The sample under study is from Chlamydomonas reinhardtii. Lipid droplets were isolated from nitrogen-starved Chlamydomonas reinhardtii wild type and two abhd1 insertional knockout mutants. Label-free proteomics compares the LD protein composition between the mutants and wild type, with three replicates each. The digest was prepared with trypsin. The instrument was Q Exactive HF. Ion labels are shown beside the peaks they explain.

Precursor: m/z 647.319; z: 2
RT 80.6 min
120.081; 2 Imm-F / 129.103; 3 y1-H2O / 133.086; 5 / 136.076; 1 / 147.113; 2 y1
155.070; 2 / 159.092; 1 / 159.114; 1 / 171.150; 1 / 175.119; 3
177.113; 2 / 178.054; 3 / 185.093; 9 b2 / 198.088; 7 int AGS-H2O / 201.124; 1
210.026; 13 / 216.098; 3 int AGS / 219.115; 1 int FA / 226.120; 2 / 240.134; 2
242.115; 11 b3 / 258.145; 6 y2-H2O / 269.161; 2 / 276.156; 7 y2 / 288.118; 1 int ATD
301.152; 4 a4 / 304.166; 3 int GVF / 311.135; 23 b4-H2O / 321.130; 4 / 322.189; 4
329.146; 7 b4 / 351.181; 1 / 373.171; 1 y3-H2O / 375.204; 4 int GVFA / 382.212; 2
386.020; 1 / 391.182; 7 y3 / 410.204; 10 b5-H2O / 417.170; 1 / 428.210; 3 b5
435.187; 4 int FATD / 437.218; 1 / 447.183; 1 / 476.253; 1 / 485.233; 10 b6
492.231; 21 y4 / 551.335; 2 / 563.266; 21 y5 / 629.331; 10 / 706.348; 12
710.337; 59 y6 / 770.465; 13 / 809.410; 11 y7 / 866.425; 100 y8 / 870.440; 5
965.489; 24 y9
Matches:
1. [+42.0106]-AAGSVGVFATDEK	99%
Elemental formula: C56H88N14O21; Bonds covered: 11 of 12; Precursor neutral mass: 1292.623 Da